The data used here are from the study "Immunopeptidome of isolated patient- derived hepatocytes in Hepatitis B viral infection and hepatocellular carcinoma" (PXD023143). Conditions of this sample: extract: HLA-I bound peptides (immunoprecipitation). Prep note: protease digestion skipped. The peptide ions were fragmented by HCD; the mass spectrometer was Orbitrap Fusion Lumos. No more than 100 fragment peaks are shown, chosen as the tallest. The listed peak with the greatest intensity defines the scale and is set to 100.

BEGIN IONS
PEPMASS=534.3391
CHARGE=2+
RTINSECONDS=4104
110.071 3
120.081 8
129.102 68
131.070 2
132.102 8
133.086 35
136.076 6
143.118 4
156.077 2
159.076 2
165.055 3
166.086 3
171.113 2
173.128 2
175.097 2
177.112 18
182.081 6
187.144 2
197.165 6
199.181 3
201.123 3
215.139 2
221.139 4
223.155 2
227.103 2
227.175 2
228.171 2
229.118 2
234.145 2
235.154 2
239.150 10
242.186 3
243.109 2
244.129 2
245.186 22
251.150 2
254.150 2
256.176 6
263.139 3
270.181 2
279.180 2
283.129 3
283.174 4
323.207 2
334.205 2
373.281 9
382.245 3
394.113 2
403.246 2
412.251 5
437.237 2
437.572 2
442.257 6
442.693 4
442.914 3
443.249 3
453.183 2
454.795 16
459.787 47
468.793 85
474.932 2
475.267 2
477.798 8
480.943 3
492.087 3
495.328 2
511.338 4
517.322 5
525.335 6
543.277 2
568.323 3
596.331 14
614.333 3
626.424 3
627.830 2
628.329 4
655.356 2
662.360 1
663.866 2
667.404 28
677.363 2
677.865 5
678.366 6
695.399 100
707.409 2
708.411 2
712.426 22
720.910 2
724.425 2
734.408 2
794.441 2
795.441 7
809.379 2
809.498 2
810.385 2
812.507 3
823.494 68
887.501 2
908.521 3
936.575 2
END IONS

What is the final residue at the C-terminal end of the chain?
Residue: leucine or isoleucine (L/I).

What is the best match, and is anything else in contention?
VRWPGVKLL
Reliability: 99%

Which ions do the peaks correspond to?
y1 132.102, y2 245.186, y3 373.281, y6 626.424, y7 812.507, b2 256.176, b3 442.257, b5 596.331, b6 695.399, b7 823.494, b7++ 412.251, b8 936.575, b8++ 468.793, y2-H2O 227.175, b2-NH3 239.150, b6-NH3 678.366, b7-H2O++ 403.246, b8-H2O++ 459.787, a6 667.404, precursor-H2O++ 525.335, int(VK) 228.171, int(KL) 242.186, int(PGV) 254.150, int(PGVK) 382.245, int(PGVKL) 495.328